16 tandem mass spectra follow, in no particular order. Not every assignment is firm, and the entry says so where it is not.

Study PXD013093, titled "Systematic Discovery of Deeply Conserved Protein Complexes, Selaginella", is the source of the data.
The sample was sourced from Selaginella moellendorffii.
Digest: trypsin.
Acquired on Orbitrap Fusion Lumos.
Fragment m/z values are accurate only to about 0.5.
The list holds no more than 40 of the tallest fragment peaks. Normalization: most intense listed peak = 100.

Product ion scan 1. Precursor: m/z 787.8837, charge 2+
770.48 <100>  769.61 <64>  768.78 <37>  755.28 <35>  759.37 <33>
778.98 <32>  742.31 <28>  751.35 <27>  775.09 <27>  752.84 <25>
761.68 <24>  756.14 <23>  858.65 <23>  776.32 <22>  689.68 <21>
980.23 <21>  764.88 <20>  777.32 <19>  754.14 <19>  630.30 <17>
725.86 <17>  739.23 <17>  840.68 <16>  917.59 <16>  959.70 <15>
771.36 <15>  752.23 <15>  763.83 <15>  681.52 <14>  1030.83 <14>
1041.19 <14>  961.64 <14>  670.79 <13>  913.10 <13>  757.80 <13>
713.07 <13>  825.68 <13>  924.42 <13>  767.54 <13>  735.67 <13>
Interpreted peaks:
630.30,y5
759.37,y6
742.31,y6-NH3
778.98,precursor-H2O²⁺
Hits:
- EAAAAMTAVEAQQQR (prob. 90%)

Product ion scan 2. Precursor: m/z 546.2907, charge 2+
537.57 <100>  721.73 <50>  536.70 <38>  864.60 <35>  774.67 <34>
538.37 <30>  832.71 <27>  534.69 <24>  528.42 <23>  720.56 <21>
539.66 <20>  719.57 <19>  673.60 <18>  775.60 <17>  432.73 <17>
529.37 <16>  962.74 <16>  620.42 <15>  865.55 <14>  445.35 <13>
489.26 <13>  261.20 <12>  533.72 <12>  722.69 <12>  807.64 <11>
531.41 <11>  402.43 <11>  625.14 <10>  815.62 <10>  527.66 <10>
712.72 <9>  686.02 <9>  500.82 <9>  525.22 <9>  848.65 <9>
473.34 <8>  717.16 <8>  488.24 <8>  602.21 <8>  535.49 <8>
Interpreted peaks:
673.60,y6
774.67,y7
848.65,b8
537.57,precursor-H2O²⁺
775.60,y7 iso1
Hits:
- FGLTDTVNPK (prob. 90%)

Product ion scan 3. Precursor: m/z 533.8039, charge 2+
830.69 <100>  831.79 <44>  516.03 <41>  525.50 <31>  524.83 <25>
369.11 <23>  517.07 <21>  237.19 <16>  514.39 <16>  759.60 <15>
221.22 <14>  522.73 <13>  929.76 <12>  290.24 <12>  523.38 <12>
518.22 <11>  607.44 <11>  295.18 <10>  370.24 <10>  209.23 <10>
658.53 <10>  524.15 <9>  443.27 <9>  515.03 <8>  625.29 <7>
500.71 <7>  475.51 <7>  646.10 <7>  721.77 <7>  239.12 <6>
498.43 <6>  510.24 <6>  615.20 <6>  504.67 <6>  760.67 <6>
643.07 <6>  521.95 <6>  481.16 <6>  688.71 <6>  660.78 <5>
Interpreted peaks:
658.53,y7
759.60,y8
830.69,y9
929.76,y10
237.19,b2
721.77,b8
498.43,y5-H2O
290.24,b3-H2O
209.23,a2
524.83,precursor-H2O²⁺
760.67,y8 iso1
831.79,y9 iso1
Hits:
- HVATAAGIQAK (prob. 99%)

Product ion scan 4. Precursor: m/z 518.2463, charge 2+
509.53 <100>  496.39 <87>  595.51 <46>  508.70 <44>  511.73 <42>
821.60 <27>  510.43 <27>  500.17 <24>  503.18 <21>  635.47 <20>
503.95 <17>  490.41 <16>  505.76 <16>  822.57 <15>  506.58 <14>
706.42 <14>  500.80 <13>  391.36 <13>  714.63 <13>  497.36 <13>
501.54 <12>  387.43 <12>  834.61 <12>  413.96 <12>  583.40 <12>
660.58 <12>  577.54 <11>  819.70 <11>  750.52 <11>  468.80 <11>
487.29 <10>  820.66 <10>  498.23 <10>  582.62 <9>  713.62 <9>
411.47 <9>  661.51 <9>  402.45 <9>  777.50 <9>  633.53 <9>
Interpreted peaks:
635.47,y5
750.52,y6
509.53,precursor-H2O²⁺
Hits:
- VDADGQFQR (prob. 95%)

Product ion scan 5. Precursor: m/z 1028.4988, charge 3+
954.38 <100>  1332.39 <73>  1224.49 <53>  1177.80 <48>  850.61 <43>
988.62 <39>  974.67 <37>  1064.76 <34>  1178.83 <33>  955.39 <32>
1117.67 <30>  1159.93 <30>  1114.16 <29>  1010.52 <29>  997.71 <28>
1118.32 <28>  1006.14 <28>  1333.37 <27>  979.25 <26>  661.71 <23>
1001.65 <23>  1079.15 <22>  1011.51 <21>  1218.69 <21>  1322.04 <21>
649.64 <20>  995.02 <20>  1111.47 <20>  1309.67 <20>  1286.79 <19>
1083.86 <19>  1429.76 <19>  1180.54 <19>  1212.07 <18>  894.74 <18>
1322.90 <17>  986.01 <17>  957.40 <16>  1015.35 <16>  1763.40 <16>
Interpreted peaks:
850.61,y7
997.71,y8
1322.04,y11
661.71,y11²⁺
954.38,y17²⁺
1332.39,y24²⁺
1177.80,b11
1117.67,b21²⁺
1178.83,b11 iso1
1322.90,y11 iso1
Hits:
- GYSLPPNEVGYPGGIFNPLNFPANEEYK (prob. 90%)

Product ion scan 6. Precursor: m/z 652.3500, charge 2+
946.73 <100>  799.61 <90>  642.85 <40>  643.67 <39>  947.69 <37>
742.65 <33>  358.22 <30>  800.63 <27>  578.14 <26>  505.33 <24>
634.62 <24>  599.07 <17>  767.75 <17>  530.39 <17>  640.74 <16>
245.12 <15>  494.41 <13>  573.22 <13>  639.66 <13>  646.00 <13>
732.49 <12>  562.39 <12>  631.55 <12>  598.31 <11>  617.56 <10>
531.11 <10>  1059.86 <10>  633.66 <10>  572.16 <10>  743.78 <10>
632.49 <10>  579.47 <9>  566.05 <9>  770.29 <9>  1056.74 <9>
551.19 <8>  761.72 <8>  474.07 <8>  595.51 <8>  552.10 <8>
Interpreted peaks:
742.65,y7
799.61,y8
946.73,y9
474.07,y9²⁺
1059.86,y10
530.39,y10²⁺
245.12,b2
358.22,b3
505.33,b4
562.39,b5
1056.74,b10
642.85,precursor-H2O²⁺
743.78,y7 iso1
800.63,y8 iso1
947.69,y9 iso1
Hits:
- DEIFGPVQAVTK (prob. 90%)

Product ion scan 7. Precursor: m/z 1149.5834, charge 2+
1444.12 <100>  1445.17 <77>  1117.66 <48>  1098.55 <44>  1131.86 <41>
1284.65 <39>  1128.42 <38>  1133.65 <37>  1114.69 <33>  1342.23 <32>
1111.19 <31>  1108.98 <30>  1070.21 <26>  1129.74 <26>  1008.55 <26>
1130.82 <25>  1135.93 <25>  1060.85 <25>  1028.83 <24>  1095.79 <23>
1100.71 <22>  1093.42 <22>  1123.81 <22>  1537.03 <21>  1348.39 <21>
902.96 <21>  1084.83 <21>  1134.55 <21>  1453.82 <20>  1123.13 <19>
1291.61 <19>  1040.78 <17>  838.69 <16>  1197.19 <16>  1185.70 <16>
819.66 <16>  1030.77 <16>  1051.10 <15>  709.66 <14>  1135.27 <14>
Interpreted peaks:
819.66,y7
1060.85,y9
1131.86,y10
1444.12,y13
709.66,b6-H2O
838.69,b7-NH3
1445.17,y13 iso1
Hits:
- ENLQELQPSQAQIVLDSETR (prob. 70%)

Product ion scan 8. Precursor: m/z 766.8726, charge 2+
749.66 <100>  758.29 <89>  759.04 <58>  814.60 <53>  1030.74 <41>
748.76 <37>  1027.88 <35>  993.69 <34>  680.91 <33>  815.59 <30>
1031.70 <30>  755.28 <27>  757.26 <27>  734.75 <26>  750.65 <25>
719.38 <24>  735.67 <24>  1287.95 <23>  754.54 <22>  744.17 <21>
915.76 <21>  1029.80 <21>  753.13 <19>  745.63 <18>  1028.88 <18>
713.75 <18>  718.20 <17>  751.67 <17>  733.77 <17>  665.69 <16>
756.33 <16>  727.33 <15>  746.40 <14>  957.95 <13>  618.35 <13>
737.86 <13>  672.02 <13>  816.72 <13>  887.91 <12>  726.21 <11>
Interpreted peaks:
814.60,y8
915.76,y9
1030.74,y10
618.35,b6
719.38,b7
1287.95,b13
758.29,precursor-H2O²⁺
815.59,y8 iso1
1031.70,y10 iso1
Hits:
- VM(+15.99)ANADTPADALTAR (prob. 90%)

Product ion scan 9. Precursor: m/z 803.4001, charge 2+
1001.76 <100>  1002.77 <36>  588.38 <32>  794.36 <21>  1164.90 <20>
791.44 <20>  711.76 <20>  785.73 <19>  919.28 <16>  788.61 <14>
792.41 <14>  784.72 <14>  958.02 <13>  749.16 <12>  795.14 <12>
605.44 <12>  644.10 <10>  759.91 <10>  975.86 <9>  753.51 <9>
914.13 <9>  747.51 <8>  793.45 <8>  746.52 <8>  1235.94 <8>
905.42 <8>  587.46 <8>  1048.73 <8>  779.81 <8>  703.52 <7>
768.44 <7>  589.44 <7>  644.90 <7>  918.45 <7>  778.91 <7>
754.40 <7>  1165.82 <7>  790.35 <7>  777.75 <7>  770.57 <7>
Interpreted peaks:
1001.76,y9
1164.90,y10
1235.94,y11
605.44,b7
587.46,b7-H2O
588.38,b7-NH3
589.44,b7-NH3 iso1
1002.77,y9 iso1
1165.82,y10 iso1
Hits:
- AANGGAYPPDLSLMTK (prob. 90%)

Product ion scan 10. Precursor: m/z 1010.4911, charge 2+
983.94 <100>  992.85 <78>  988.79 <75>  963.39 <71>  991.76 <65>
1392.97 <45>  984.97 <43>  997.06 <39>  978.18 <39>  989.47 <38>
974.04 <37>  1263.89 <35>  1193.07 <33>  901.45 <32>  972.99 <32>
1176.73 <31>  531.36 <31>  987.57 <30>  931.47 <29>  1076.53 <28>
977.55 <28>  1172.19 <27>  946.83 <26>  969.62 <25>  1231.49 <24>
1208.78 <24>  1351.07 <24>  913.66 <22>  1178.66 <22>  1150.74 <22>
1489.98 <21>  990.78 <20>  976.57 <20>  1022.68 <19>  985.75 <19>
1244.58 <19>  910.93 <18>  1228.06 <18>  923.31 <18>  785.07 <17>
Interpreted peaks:
531.36,y5
990.78,y9
1176.73,y11
1263.89,y12
1392.97,y13
901.45,b9
1489.98,b14
Hits:
- IGSELQESGENVFVGGQNR (prob. 90%)

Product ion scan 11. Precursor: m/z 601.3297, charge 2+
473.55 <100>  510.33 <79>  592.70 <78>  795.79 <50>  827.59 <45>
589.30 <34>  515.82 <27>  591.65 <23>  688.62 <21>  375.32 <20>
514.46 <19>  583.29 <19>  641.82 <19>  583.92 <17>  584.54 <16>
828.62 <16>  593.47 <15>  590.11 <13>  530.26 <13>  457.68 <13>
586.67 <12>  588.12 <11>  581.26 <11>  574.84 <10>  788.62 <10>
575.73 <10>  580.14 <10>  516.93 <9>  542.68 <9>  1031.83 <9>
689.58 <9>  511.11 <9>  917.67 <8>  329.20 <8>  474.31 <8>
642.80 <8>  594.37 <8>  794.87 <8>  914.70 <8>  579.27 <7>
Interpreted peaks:
375.32,y3
589.30,y5
688.62,y6
514.46,b4
827.59,b7
592.70,precursor-H2O²⁺
590.11,y5 iso1
689.58,y6 iso1
828.62,b7 iso1
Hits:
- RLEDVVDSIR (prob. 85%)

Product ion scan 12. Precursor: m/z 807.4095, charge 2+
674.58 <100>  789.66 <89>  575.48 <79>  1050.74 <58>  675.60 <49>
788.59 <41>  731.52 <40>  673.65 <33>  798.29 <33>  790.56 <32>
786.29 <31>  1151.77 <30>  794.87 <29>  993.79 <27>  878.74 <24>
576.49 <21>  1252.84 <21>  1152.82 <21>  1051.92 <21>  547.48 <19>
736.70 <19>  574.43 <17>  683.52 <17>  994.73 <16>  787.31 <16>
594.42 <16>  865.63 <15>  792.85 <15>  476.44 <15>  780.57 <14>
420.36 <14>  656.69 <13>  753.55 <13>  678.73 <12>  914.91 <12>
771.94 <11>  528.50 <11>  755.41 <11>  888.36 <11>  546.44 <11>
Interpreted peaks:
420.36,y4
731.52,y7
878.74,y8
993.79,y9
1050.74,y10
1151.77,y11
1252.84,y12
683.52,y13²⁺
736.70,b7
546.44,b5-H2O
865.63,b8-H2O
798.29,precursor-H2O²⁺
994.73,y9 iso1
1051.92,y10 iso1
1152.82,y11 iso1
Hits:
- FTLTTGDFPTLGSEK (prob. 99%)

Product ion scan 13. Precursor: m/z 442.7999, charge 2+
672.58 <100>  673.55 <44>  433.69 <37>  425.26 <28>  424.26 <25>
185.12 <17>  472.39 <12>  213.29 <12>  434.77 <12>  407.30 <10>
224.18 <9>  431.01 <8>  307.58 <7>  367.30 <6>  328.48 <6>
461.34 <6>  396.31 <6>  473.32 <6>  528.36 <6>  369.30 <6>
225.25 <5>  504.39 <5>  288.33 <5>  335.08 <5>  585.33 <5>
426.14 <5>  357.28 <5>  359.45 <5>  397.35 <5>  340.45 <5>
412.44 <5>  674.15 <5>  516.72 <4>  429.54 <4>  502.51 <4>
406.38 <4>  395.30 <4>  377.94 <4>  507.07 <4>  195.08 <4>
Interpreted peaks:
288.33,y2
359.45,y3
472.39,y4
672.58,y6
213.29,b2
395.30,b4-H2O
185.12,a2
433.69,precursor-H2O²⁺
673.55,y6 iso1
Hits:
- LVSILALR (prob. 99%)

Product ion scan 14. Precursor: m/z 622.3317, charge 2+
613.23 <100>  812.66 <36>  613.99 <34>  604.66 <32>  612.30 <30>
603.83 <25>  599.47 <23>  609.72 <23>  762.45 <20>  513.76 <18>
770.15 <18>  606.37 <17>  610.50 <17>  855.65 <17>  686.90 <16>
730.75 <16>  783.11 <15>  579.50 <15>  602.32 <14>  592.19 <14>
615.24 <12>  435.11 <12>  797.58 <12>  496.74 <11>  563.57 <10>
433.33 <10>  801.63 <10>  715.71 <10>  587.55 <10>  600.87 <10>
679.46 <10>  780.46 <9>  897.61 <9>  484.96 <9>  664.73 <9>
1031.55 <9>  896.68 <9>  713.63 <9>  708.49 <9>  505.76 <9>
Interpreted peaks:
730.75,y6
855.65,b8
599.47,y5-H2O or a6
613.23,precursor-H2O²⁺
Hits:
- AAEELLEVVDR (prob. 60%)

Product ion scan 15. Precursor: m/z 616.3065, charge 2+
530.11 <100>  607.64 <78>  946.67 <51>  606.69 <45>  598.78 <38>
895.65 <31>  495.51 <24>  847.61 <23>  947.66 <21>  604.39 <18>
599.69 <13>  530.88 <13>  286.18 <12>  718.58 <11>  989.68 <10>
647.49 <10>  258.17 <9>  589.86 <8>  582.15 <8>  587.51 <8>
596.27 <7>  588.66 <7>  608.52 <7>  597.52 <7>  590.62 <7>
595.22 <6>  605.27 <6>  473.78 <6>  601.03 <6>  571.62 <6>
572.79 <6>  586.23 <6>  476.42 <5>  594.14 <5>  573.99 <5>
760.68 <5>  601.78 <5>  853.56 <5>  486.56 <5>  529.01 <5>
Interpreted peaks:
476.42,y4
604.39,y5
718.58,y6
847.61,y7
946.67,y8
286.18,b2
587.51,y5-NH3
258.17,a2
486.56,a4
607.64,precursor-H2O²⁺
605.27,y5 iso1
947.66,y8 iso1
Hits:
- WVVENQTNNK (prob. 99%)

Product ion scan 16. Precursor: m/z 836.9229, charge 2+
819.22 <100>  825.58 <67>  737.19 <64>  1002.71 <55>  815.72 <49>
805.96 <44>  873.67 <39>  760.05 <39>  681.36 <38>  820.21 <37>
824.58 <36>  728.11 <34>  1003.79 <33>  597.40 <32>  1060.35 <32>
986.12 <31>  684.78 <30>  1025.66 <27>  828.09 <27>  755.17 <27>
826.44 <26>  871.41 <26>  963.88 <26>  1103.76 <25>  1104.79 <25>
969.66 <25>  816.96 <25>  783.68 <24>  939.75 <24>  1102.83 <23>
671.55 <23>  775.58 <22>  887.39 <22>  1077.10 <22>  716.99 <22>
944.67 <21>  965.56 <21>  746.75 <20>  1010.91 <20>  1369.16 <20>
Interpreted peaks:
597.40,y4
1002.71,y7
737.19,y12²⁺
671.55,b7
963.88,b9
828.09,precursor-H2O²⁺
1003.79,y7 iso1
Hits:
- SILSGNVYEIFQM(+15.99)R (prob. 90%)